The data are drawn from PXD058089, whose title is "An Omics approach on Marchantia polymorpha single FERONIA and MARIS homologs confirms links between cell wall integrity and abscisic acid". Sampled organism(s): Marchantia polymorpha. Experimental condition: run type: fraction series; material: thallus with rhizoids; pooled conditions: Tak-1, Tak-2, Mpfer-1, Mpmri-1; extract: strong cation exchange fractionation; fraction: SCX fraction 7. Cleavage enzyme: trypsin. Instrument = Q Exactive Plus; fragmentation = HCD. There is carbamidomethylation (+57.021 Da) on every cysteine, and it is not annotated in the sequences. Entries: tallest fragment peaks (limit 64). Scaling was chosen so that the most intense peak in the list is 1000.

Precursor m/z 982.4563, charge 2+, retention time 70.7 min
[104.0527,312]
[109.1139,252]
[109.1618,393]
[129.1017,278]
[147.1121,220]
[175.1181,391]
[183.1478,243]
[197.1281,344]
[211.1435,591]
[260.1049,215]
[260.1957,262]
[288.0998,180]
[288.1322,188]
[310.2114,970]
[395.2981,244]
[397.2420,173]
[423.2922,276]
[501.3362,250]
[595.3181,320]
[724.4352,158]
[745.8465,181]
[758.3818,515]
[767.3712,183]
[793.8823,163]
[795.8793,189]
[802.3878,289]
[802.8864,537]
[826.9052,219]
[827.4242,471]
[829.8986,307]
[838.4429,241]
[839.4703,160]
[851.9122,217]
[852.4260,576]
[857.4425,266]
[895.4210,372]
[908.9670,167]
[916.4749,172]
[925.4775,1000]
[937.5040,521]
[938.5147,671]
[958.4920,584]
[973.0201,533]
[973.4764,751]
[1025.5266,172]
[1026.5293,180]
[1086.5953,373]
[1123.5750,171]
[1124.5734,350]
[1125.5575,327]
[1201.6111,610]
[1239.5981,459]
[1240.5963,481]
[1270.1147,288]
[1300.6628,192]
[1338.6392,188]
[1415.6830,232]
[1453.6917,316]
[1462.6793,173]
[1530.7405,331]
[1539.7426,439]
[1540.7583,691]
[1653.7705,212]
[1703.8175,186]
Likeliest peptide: SSMQDDVDKTVYGTYVR
Match probability: 0.99
Mods: none
Chemical formula: C83H130N22O31S
Calculated mass: 1962.8993 Da
Precursor error: -0.6 ppm
Intensity explained: 21%
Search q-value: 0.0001
Measured neutral mass: 1962.898 Da
Annotated peaks:
1201.61,y_10
958.49,y_8
758.38,y_6
175.12,y_1
1086.60,y_9
895.42,y_15 2+
1530.74,y_13
595.32,y_5
104.05,imm. M
829.90,y_14 2+
857.44,y_7
288.10,b_3-H2O
Likely interfering peptide: IPVISNVDGEPHSDAAVIK, charge 2, m/z 981.02; its peaks: y_1 147.11, b_2 211.14, y_2 260.20, b_3 310.21, b_4 423.29, y_5 501.34, y_9 937.50, y_11 1123.58